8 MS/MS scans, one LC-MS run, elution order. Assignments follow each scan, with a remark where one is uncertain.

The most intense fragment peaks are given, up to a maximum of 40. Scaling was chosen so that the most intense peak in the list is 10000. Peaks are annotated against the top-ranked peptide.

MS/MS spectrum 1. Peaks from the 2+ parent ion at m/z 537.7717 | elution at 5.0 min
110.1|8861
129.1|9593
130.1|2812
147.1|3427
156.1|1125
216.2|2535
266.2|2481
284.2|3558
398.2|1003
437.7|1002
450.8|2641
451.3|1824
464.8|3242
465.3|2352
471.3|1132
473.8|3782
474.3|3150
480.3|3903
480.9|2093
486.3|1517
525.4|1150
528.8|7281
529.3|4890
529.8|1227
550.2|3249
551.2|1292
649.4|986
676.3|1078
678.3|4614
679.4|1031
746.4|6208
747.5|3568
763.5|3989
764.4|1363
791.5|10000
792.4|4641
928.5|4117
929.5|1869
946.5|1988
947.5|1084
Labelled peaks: 147.1 is y1 | 284.2 is y2 | 525.4 is y4 | 480.3 is y7++ | 550.2 is b4 | 678.3 is b5 | 791.5 is b6 | 928.5 is b7 | 464.8 is b7++ | 129.1 is y1-H2O | 266.2 is y2-H2O | 471.3 is y7-H2O++ | 528.8 is precursor-H2O++ | 110.1 is imm. H | 551.2 is b4 M+1 | 679.4 is b5 M+1 | 792.4 is b6 M+1 | 929.5 is b7 M+1
Likeliest peptide: DRYDQIHK (prob. 99%)

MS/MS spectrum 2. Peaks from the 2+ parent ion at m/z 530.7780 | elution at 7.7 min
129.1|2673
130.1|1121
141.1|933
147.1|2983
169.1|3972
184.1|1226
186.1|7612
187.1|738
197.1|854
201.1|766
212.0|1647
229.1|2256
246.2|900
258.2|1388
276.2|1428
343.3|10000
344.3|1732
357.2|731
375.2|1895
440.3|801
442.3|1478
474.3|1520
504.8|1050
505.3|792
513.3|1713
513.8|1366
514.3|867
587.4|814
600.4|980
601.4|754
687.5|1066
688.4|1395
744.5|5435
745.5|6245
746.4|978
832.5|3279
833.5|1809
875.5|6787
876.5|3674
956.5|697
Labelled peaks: 147.1 is y1 | 246.2 is y2 | 343.3 is y3 | 442.3 is y4 | 513.3 is y5 | 600.4 is y6 | 687.5 is y7 | 744.5 is y8 | 875.5 is y9 | 186.1 is b2 | 129.1 is y1-H2O | 229.1 is y2-NH3 | 169.1 is b2-NH3 | 357.2 is b4-NH3 | 876.5 is y9 M+1
Likeliest peptide: GQMGSSAVPVK (prob. 99%)

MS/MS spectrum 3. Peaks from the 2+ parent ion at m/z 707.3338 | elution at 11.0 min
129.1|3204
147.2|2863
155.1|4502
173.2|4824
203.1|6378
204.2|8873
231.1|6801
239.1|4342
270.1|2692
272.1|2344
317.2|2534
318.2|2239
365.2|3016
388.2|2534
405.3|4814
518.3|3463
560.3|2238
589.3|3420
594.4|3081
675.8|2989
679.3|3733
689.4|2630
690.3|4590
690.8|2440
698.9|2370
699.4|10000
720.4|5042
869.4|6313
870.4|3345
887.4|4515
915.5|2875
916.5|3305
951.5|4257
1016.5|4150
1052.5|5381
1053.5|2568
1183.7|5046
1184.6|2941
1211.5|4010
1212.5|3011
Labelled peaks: 147.2 is y1 | 204.2 is y2 | 318.2 is y4 | 405.3 is y5 | 518.3 is y6 | 589.3 is y7 | 951.5 is y10 | 1052.5 is y11 | 1183.7 is y12 | 231.1 is b2 | 129.1 is y1-H2O | 388.2 is y5-NH3 | 679.3 is b6-H2O | 203.1 is a2 | 1053.5 is y11 M+1 | 1184.6 is y12 M+1
Likeliest peptide: VMMTSM[+15.9949]QAISGGGK (prob. 99%)

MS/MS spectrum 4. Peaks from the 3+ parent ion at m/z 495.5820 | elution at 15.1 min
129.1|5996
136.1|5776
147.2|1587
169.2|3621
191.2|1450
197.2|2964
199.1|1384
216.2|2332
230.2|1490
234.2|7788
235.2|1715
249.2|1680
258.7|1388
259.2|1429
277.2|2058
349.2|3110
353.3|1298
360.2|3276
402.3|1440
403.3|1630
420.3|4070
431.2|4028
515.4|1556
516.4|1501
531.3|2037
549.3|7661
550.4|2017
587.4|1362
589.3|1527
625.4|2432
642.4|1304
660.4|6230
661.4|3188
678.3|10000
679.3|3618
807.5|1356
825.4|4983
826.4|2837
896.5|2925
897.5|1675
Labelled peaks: 147.2 is y1 | 234.2 is y2 | 349.2 is y3 | 420.3 is y4 | 549.3 is y5 | 678.3 is y6 | 825.4 is y7 | 896.5 is y8 | 230.2 is b2 | 589.3 is b5 | 660.4 is b6 | 807.5 is b7 | 129.1 is y1-H2O | 216.2 is y2-H2O | 402.3 is y4-H2O | 403.3 is y4-NH3 | 531.3 is y5-H2O | 642.4 is b6-H2O | 136.1 is imm. Y | 550.4 is y5 M+1 | 661.4 is b6 M+1 | 679.3 is y6 M+1 | 826.4 is y7 M+1 | 897.5 is y8 M+1
Likeliest peptide: TKPVYAFEEADSK (prob. 99%)

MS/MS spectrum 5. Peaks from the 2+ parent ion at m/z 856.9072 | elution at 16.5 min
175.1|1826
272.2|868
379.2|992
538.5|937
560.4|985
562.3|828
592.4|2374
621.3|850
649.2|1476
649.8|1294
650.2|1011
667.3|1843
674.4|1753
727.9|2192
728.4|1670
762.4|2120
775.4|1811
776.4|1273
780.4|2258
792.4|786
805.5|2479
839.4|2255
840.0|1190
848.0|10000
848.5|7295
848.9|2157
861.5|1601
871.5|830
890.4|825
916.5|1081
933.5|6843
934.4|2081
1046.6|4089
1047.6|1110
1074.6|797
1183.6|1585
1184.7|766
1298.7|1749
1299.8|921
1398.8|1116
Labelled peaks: 175.1 is y1 | 560.4 is y5 | 674.4 is y6 | 805.5 is y7 | 933.5 is y8 | 1046.6 is y9 | 1183.6 is y10 | 592.4 is y10++ | 1298.7 is y11 | 649.8 is y11++ | 727.9 is y13++ | 792.4 is y14++ | 667.3 is b6 | 780.4 is b7 | 916.5 is y8-NH3 | 649.2 is b6-H2O | 762.4 is b7-H2O | 890.4 is b8-H2O | 848.0 is precursor-H2O++ | 934.4 is y8 M+1 | 1047.6 is y9 M+1 | 1184.7 is y10 M+1 | 1299.8 is y11 M+1
Likeliest peptide: EEGVDHIQMNTNGIR (prob. 99%)

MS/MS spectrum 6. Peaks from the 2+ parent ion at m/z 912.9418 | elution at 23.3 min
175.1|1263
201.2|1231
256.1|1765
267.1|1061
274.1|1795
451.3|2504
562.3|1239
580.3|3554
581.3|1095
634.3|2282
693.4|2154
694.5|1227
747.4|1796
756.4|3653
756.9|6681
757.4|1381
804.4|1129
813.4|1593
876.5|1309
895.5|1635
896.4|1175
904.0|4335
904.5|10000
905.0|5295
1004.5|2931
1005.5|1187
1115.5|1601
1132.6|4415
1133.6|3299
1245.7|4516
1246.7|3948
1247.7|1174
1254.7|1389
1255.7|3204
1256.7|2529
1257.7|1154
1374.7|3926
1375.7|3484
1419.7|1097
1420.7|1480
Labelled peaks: 175.1 is y1 | 634.3 is y5 | 747.4 is y6 | 876.5 is y7 | 1004.5 is y8 | 1132.6 is y9 | 1245.7 is y10 | 1374.7 is y11 | 756.4 is y12++ | 201.2 is b2 | 451.3 is b4 | 580.3 is b5 | 693.4 is b6 | 1115.5 is y9-NH3 | 562.3 is b5-H2O | 804.4 is b7-NH3 | 904.0 is precursor-H2O++ | 581.3 is b5 M+1 | 694.5 is b6 M+1 | 1005.5 is y8 M+1 | 1133.6 is y9 M+1 | 1246.7 is y10 M+1 | 1375.7 is y11 M+1
Likeliest peptide: EAIHEIQQEISENER (prob. 99%)

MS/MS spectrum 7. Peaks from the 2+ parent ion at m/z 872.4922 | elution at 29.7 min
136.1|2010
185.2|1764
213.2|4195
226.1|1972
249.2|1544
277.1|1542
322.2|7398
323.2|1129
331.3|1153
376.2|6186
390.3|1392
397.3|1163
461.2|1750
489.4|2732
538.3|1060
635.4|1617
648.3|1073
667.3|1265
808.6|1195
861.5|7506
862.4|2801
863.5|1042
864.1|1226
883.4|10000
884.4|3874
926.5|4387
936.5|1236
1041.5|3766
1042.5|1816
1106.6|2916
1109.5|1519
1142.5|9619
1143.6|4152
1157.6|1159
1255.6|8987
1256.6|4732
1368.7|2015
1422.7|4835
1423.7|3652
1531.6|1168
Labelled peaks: 936.5 is y10 | 1106.6 is y12 | 226.1 is b2 | 808.6 is b8 | 667.3 is a7 or y14++
Likeliest peptide: KPSVLIGLGGGSSMDVVK (prob. 60%)

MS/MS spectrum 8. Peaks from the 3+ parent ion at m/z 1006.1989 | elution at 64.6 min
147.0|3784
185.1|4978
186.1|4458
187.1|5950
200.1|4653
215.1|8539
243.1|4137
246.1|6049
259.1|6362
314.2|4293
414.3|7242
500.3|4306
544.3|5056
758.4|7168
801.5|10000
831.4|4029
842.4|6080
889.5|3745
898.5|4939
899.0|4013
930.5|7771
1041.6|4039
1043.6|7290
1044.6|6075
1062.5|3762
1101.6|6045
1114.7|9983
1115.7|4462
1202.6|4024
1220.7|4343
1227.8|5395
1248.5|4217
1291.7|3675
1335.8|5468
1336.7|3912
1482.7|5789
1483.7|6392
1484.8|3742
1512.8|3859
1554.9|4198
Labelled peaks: 147.0 is y1 | 246.1 is y2 | 544.3 is y5 | 801.5 is y8 | 930.5 is y9 | 1043.6 is y10 | 1114.7 is y11 | 1227.8 is y12 | 1291.7 is b12 | 831.4 is b16++ | 185.1 is a2 | 1044.6 is y10 M+1 | 1115.7 is y11 M+1
Likeliest peptide: VLLEYGDDSVAELGEAQIAIEGLSNIAVK (prob. 90%)

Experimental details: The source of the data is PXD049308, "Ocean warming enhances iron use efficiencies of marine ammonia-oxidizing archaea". Source species: Nitrosopumilus maritimus SCM1. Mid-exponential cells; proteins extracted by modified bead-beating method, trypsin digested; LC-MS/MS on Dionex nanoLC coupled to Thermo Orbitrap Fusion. Conditions of this sample: strain: SCM1; material: whole cells; medium: trace metal clean medium with 1 mM ammonia. Proteins were proteolysed with trypsin. Instrument used: Orbitrap Fusion. MS2 resolution: low (0.5 m/z tolerance).